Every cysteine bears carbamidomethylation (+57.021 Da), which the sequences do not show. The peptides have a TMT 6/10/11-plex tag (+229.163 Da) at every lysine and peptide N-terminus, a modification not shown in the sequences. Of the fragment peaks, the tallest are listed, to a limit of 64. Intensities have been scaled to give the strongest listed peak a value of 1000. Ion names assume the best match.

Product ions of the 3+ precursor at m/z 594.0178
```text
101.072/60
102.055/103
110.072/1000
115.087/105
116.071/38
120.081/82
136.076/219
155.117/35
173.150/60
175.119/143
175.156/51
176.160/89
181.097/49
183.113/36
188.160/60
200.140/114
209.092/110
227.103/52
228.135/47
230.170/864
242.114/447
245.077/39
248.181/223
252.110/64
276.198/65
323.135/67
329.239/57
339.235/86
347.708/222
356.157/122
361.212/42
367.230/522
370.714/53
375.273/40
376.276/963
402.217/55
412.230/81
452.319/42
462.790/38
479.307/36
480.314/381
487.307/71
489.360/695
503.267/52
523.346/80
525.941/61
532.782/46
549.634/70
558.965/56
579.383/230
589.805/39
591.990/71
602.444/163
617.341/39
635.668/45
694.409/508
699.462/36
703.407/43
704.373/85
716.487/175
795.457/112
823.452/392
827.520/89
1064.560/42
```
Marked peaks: 376.276 y1; 489.360 y2; 602.444 y3; 716.487 y4; 367.230 b1; 480.314 b2; 579.383 b3; 694.409 b4; 347.708 b4 2+; 823.452 b5; 412.230 b5 2+; 1064.560 b7; 532.782 b7 2+; 589.805 b8 2+; 699.462 y4-NH3; 827.520 y5-NH3; 339.235 a1; 452.319 a2; 795.457 a5; 200.140 internal NL-CO; 228.135 internal NL; 242.114 internal P(+15.99)Q; 245.077 internal DE; 356.157 internal P(+15.99)QN; 101.072 imm Q; 102.055 imm E; 110.072 imm H; 230.170 cleaved tag
Proposed sequence: HLVDEP(+15.99)QNLIK - likely, 75%
Measured neutral mass: 1779.032 Da

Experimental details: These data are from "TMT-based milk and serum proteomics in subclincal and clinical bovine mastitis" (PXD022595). The analysed material came from Bos taurus. Conditions of this sample: material: serum. Proteolysis was carried out with trypsin. For these measurements the instrument was Q Exactive.